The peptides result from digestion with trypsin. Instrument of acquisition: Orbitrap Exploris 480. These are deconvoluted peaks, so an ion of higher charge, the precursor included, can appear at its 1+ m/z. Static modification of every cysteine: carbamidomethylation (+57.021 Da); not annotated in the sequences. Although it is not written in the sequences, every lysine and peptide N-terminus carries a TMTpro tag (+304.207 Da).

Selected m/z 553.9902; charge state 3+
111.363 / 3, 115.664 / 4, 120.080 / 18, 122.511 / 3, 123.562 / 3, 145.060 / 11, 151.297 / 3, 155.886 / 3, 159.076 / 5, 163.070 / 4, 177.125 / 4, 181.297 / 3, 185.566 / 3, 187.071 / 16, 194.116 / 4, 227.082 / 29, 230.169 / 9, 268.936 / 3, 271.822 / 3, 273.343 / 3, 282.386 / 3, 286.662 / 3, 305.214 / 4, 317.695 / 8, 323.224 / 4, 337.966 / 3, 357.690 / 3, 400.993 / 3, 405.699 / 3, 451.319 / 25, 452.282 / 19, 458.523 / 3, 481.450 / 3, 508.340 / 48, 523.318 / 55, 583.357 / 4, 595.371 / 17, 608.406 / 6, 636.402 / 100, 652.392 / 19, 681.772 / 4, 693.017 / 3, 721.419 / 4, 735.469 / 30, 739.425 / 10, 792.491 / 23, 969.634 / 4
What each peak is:
451.319: y1+
508.340: y2+
595.371: y3+
652.392: y4+
739.425: y5+
452.282: b1+
523.318: b2+
636.402: b3+
735.469: b4+
792.491: b5+
317.695: y4-H2O++
721.419: y5-H2O+
608.406: a3+
145.060: int. SG
159.076: int. GE-CO
187.071: int. GE
120.080: immonium F
305.214: whole tag
Proposed sequence: FALVGESGSGK
Probability: 0.99
Not ruled out: -
PTMs: only the fixed ones; Monoisotopic mass: 1658.9489 Da; Error: -0.1 ppm; Matched intensity: 76%; Backbone bonds with an ion: 10 of 10; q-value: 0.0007; Precursor neutral mass: 1658.949 Da; Order not fixed by the main ion series: none